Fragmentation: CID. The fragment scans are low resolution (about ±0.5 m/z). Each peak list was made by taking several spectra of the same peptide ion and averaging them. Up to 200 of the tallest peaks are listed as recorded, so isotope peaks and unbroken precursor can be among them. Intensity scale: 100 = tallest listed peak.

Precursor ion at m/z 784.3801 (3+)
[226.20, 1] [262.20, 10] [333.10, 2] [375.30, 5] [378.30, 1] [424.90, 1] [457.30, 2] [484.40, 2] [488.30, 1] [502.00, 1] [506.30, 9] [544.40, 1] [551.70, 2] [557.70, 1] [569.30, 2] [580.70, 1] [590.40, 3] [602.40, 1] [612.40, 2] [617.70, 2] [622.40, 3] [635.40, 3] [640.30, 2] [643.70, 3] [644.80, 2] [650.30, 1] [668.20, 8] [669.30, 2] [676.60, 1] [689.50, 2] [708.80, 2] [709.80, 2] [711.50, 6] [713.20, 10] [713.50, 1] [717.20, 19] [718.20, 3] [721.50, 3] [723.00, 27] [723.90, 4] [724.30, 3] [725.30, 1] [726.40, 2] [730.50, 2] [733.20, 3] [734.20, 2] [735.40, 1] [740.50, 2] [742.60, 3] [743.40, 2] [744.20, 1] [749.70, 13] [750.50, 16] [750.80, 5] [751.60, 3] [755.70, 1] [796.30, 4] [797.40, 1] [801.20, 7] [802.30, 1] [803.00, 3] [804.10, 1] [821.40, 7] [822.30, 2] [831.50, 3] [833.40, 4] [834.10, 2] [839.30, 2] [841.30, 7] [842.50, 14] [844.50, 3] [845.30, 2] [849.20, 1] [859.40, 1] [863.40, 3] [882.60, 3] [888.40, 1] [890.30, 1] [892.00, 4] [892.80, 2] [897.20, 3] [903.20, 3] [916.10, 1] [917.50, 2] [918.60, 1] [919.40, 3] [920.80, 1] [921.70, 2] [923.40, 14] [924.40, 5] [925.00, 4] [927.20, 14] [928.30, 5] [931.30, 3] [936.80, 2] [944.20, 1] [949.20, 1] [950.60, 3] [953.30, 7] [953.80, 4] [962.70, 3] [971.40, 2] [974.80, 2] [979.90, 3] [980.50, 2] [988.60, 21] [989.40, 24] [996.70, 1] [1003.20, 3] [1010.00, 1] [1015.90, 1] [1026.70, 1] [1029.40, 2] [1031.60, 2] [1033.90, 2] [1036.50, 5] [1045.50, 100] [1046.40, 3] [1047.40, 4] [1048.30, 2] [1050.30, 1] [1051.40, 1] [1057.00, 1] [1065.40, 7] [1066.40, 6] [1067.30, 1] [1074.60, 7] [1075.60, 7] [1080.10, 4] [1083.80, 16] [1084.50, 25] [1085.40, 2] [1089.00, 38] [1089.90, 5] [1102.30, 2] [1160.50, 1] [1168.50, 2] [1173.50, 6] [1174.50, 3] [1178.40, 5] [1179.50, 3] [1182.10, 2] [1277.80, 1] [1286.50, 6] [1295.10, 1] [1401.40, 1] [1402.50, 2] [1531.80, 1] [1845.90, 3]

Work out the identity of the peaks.
262.20: y(2)
375.30: y(3)
506.30: y(4)
635.40: y(5)
750.50: y(6)
821.40: y(7)
950.60: y(8)
1065.40: y(9)
713.20: y(12)(2+)
842.50: y(14)(2+)
892.00: y(15)(2+)
1084.50: y(19)(2+)
569.30: b(6)
668.20: b(7)
796.30: b(8)
1074.60: b(10)
1173.50: b(11)
1845.90: b(17)
923.40: b(17)(2+)
989.40: b(18)(2+)
1045.50: b(19)(2+)
1089.00: b(20)(2+)
1047.40: y(9)-H2O
927.20: y(16)(2+) or b(9)
669.30: b(7) iso1
797.40: b(8) iso1
822.30: y(7) iso1
1048.30: y(9)-H2O iso1
1174.50: b(11) iso1

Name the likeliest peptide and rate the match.
ALPTDAVQMFVLDEADEMLSR, 0.99

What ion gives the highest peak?
It is b(19)(2+) at m/z 1045.50: the first 19 residues (ALPTDAVQMFVLDEADEML), charge 2+.

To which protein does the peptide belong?
ATP-dependent RNA helicase eIF4A (tif1, P47943), residues 156 to 176.

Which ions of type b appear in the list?
b6, b7, b8, b10, b11, b17, b18, b19 and b20.

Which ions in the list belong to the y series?
y2, y3, y4, y5, y6, y7, y8, y9, y12, y14, y15 and y19.